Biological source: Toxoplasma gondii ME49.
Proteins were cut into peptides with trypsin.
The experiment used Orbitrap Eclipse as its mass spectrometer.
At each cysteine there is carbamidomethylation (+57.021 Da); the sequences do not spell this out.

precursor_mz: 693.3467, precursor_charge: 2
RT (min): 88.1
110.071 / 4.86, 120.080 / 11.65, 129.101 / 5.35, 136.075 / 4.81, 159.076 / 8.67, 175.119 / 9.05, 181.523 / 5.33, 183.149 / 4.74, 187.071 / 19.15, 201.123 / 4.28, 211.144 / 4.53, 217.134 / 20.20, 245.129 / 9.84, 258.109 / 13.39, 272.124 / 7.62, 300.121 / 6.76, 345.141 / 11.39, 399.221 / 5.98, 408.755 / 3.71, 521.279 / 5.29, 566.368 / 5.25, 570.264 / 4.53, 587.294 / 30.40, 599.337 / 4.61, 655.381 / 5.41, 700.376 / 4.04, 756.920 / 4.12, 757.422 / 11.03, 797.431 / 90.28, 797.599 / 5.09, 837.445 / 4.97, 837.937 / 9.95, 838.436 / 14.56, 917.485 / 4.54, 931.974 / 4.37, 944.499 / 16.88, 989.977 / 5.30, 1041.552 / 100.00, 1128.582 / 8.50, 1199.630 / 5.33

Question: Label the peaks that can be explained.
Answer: 175.119 is y1 | 587.294 is y4 | 700.376 is y5 | 797.431 is y6 | 399.221 is y6²⁺ | 944.499 is y7 | 1041.552 is y8 | 521.279 is y8²⁺ | 1128.582 is y9 | 1199.630 is y10 | 187.071 is b2 | 258.109 is b3 | 345.141 is b4 | 570.264 is y4-NH3 | 159.076 is a2 | 183.149 is int. PL-CO | 211.144 is int. PL | 217.134 is int. PF-CO | 245.129 is int. PF | 120.080 is immonium F

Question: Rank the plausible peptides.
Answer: GEASPFPLPWER
Certainty: 0.99
Other contenders: none close